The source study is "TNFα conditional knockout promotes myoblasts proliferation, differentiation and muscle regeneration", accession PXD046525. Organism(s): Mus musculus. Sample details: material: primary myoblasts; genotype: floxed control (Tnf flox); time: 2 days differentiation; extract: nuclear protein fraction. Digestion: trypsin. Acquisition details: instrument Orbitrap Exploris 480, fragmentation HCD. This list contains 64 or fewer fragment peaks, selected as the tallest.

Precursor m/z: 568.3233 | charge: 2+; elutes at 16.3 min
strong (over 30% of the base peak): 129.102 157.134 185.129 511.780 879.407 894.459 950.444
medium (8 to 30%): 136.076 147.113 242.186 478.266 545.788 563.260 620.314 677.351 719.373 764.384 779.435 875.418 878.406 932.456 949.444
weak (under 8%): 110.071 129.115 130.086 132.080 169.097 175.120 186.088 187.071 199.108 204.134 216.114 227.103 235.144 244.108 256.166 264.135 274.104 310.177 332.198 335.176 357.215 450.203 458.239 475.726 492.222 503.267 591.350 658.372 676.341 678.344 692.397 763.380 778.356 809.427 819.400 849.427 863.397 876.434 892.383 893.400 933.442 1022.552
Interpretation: IKDSTLPAYK
Estimated confidence: 99%
Modified residues: none
Share of listed intensity explained: 39%
Protein match: Large ribosomal subunit protein uL3m (Mrpl3, Q99N95)
Species: Mus musculus
Peak identities:
y_1-H2O 129.102
y_1-NH3 130.086
imm. Y 136.076
y_1 147.113
b_2 242.186
y_2 310.177
b_3 357.215
y_4 478.266
y_9-NH3^2+ 503.267
y_9^2+ 511.780
y_5 591.350
b_6 658.372
y_6 692.397
y_7 779.435
y_8 894.459
y_9 1022.552